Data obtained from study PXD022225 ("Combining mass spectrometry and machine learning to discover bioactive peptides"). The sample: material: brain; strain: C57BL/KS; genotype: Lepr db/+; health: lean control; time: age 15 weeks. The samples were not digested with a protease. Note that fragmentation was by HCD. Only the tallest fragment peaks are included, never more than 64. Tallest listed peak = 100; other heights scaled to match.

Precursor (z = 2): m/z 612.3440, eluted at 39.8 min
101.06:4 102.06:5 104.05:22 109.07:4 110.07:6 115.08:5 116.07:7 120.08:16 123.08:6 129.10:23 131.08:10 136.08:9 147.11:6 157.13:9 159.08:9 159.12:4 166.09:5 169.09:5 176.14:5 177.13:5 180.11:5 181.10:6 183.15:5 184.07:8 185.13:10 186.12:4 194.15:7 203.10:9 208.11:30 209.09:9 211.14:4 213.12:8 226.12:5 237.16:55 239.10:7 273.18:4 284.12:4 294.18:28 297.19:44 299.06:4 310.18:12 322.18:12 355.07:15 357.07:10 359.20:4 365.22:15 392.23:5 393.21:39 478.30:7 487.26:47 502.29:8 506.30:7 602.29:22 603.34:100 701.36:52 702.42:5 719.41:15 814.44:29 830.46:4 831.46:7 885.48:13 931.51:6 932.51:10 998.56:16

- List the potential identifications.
  1. QPLAIVDQRPS | near certain

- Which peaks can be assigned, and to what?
  y2+ 203.10, y3+ 359.20, y4+ 487.26, y5+ 602.29, y6+ 701.36, y7+ 814.44, y8+ 885.48, y9+ 998.56, b2+ 226.12, b2-H2O+ 208.11, b2-NH3+ 209.09, b3-NH3+ 322.18, b4-H2O+ 392.23, b4-NH3+ 393.21, b5-NH3+ 506.30, b7-H2O+ 719.41, b9-H2O++ 502.29, p-H2O++ 603.34, internal-LA-CO 157.13, internal-PL-CO 183.15, internal-LA 185.13, internal-PL 211.14

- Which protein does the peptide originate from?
  Gap junction alpha-1 protein (Gja1, P23242), residues 354 to 364.